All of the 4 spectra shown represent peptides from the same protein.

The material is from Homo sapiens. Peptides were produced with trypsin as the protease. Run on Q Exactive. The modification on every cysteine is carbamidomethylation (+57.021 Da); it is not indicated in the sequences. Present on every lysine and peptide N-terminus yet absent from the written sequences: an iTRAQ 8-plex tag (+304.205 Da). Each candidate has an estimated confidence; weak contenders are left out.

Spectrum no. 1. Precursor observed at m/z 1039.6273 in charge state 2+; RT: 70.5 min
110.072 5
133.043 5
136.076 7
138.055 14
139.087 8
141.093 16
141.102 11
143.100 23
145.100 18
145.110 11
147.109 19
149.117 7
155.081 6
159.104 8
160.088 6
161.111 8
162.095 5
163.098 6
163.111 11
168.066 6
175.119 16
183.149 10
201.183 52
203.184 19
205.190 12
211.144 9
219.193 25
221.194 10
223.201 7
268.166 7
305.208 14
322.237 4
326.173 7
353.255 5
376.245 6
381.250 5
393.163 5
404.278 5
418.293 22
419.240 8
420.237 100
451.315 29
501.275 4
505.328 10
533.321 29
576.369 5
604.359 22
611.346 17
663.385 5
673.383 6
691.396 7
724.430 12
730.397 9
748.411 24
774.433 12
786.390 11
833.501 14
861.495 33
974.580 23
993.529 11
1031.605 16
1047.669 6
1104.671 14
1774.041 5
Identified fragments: y(1) 451.315; y(2) 611.346; y(3) 724.430; y(7) 1104.671; b(1) 420.237; b(2) 533.321; b(3) 604.359; b(4) 691.396; b(5) 748.411; b(6) 861.495; b(7) 974.580; b(8) 1031.605; b(4)-H2O 673.383; b(5)-H2O 730.397; a(2) 505.328; a(3) 576.369; a(6) 833.501; GP internal 155.081; PL-CO internal 183.149; PL internal 211.144; IGP internal 268.166; LIGP internal 381.250; imm(C(cam)) 133.043
Interpretation: DIASGLIGPLIICK, probability 99%

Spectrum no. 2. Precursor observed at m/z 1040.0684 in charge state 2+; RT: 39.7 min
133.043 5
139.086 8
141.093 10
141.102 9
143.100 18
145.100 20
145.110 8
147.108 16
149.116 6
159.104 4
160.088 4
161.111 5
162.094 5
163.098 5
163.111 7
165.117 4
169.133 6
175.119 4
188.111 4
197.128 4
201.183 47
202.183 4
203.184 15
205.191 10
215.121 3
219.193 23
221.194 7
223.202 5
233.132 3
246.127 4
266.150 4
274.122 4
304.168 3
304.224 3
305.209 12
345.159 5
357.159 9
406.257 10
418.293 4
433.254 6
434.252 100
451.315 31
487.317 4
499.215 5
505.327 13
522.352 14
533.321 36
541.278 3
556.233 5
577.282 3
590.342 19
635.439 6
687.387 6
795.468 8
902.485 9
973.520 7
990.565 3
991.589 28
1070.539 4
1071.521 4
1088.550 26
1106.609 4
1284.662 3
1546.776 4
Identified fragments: y(1) 451.315; y(2) 522.352; y(3) 635.439; y(4) 795.468; y(6) 991.589; y(7) 1106.609; b(1) 434.252; b(2) 533.321; b(3) 590.342; b(4) 687.387; b(6) 902.485; b(7) 973.520; b(8) 1088.550; b(10) 1284.662; b(8)-H2O 1070.539; b(8)-NH3 1071.521; a(1) 406.257; a(2) 505.327; PV-CO internal 169.133; PV internal 197.128; CL-CO internal 246.127; CL internal 274.122; CLA internal 345.159; PVC internal 357.159; PTNAD internal 499.215; PVCLA internal 541.278; imm(C(cam)) 133.043; tag ion 305.209
Interpretation: EVGPTNADPVCLAK, probability 99%

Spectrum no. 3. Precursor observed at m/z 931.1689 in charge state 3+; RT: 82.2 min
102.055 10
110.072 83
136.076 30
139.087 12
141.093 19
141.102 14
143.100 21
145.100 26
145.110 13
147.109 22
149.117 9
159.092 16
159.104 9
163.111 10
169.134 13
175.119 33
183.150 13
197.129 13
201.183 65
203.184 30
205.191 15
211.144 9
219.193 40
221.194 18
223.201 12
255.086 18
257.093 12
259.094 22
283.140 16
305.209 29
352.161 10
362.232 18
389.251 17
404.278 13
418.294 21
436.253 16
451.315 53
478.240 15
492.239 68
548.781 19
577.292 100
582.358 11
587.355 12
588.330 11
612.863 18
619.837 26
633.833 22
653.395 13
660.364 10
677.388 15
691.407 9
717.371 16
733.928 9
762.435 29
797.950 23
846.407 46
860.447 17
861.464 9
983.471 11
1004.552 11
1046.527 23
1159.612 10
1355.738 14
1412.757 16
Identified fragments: y(1) 175.119; y(3) 389.251; y(6) 660.364; y(8) 860.447; y(9) 1046.527; y(10) 1159.612; y(12) 1355.738; y(13) 1412.757; b(1) 362.232; b(3) 588.330; b(4) 717.371; b(5) 846.407; b(6) 983.471; b(6)^2+ 492.239; b(7)^2+ 548.781; b(8)^2+ 577.292; b(9)^2+ 633.833; imm(E) 102.055; imm(H) 110.072; imm(W) 159.092
Interpretation: GPEEEHLGILGPVIWAEVGDTIR, probability 99%

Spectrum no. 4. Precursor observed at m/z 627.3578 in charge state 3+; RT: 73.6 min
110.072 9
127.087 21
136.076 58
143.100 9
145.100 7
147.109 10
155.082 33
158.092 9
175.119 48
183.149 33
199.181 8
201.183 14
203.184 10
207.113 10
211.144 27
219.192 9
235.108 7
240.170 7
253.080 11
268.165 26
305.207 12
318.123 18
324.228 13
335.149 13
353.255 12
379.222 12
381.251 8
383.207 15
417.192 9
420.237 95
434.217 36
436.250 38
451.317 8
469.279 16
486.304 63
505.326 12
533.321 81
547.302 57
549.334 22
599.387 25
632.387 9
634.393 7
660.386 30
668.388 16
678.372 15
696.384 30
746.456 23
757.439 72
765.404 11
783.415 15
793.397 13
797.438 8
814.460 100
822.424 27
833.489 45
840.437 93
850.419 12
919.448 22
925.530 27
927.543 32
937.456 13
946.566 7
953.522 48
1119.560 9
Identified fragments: y(1) 175.119; y(2) 335.149; y(3) 434.217; y(4) 547.302; y(5) 660.386; y(6) 757.439; y(6)^2+ 379.222; y(7) 814.460; y(8) 927.543; y(10)^2+ 549.334; b(1) 420.237; b(2) 533.321; b(3) 696.384; b(4) 783.415; b(5) 840.437; b(6) 953.522; y(1)-NH3 158.092; y(2)-NH3 318.123; y(3)-NH3 417.192; y(7)-NH3 797.438; b(3)-H2O 678.372; b(4)-H2O 765.404; b(5)-H2O 822.424; a(2) 505.326; a(3) 668.388; a(6) 925.530; GP-CO internal 127.087; GP internal 155.082; PL-CO internal 183.149; PL internal 211.144; IGP internal 268.165; PLI internal 324.228; LIGP internal 381.251; imm(Y) 136.076
Interpretation: DLYSGLIGPLIVCR, probability 99%

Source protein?
Ceruloplasmin (CP, P00450).

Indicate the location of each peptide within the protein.
DIASGLIGPLIICK (188-201), GPEEEHLGILGPVIWAEVGDTIR (440-462), EVGPTNADPVCLAK (524-537), DLYSGLIGPLIVCR (888-901).

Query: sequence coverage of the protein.
6% coverage, from 65 of 1065 residues.